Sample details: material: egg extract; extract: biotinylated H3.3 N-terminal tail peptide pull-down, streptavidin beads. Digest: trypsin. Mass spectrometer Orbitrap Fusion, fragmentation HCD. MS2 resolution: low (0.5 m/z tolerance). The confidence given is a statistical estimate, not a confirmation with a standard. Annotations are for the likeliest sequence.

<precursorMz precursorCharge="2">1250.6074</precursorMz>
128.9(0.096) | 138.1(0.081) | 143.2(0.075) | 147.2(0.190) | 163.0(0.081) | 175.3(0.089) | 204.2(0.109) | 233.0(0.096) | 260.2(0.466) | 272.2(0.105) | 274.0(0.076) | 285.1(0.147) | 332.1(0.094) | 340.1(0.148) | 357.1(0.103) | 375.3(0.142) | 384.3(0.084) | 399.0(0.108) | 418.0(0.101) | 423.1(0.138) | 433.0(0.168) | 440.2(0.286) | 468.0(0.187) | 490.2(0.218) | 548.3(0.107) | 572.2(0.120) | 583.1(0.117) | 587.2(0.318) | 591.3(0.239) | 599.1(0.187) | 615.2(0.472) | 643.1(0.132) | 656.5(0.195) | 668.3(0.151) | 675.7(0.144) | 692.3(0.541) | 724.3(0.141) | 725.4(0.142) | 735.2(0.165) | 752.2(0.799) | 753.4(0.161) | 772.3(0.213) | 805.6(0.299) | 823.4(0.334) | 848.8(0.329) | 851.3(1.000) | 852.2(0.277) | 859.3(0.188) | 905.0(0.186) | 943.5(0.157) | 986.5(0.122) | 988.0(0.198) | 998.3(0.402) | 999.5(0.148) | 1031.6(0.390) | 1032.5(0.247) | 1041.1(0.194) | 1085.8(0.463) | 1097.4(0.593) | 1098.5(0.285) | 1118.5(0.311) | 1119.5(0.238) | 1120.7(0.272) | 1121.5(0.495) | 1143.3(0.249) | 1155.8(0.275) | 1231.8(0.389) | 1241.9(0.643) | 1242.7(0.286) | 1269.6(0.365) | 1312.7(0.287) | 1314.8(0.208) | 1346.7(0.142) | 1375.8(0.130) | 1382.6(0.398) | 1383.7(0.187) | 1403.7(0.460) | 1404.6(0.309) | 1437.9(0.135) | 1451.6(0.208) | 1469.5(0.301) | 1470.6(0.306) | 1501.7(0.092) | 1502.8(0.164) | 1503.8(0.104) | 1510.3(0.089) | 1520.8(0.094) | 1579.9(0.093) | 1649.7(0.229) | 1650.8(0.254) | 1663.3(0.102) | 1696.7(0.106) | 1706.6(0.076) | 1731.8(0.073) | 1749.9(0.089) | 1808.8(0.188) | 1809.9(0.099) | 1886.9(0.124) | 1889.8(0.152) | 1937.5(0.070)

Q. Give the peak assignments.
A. 147.2 [y1], 260.2 [y2], 375.3 [y3], 490.2 [y4], 591.3 [y5], 692.3 [y6], 805.6 [y7], 1031.6 [y9], 1118.5 [y10], 1231.8 [y11], 1346.7 [y12], 1403.7 [y13], 1502.8 [y14], 1649.7 [y15], 943.5 [y17^2+], 1085.8 [y19^2+], 1143.3 [y20^2+], 468.0 [b4], 615.2 [b5], 752.2 [b6], 851.3 [b7], 998.3 [b8], 1097.4 [b9], 1269.6 [b11], 1382.6 [b12], 1469.5 [b13], 1808.8 [b16], 905.0 [b16^2+], 128.9 [y1-H2O], 357.1 [y3-H2O], 1731.8 [y16-NH3], 735.2 [b6-NH3], 1451.6 [b13-H2O], 440.2 [a4], 587.2 [a5], 724.3 [a6], 823.4 [a7], 1241.9 [p-H2O^2+], 753.4 [b6 isotope], 852.2 [b7 isotope], 999.5 [b8 isotope], 1032.5 [y9 isotope], 1098.5 [b9 isotope], 1119.5 [y10 isotope], 1383.7 [b12 isotope], 1404.6 [y13 isotope], 1470.6 [b13 isotope], 1503.8 [y14 isotope], 1650.8 [y15 isotope], 1809.9 [b16 isotope]

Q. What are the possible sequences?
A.
1) SQDHFHVFVGDLSPEITTDDIK	confident

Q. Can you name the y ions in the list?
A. y1, y2, y3, y4, y5, y6, y7, y9, y10, y11, y12, y13, y14, y15, y17, y19 and y20.

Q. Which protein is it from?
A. Cytotoxic granule associated RNA binding protein TIA1 (tia1.L, Q68EU5), residues 102 to 123.